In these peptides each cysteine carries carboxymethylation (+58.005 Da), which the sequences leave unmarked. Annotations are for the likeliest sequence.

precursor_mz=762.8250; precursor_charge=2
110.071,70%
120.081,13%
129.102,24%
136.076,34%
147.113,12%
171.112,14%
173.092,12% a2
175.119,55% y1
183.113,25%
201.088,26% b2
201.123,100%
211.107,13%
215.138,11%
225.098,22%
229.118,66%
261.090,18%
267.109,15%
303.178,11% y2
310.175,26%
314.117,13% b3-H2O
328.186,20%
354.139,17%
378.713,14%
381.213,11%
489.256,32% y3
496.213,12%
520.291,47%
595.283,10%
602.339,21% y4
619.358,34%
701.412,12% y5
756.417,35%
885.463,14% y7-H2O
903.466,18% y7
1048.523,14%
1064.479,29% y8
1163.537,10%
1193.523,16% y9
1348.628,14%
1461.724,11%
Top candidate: EAMECSDVIWQR
ID confidence: 99%
Runners-up: nothing close
Modified residues: only the fixed ones
Elemental formula: C63H97N17O23S2
Calculated monoisotopic mass: 1523.6385 Da
Precursor error: -2.0 ppm
Bond coverage: 9 of 11
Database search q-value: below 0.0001
Apparently also in the isolation window: EVVAASHELGQDYEHVTMLR/3 at m/z 762.04, with 229.118 is b2, 328.186 is b3, 520.291 is y4, 619.358 is y5, 756.417 is y6, 1048.523 is y8, 1348.628 is y11

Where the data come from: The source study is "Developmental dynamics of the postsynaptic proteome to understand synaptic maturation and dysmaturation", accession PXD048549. The study's record names Callithrix jacchus and Mus musculus. Postsynaptic density purified by differential and sucrose gradient centrifugation; reduction, carboxymethylation, desalting, trypsin digestion; nano-LC C18 250 min gradient on Q Exactive HF-X, positive mode, top-10 data-dependent acquisition, label-free quantification. Digestion: trypsin. Setup: Q Exactive HF-X, HCD.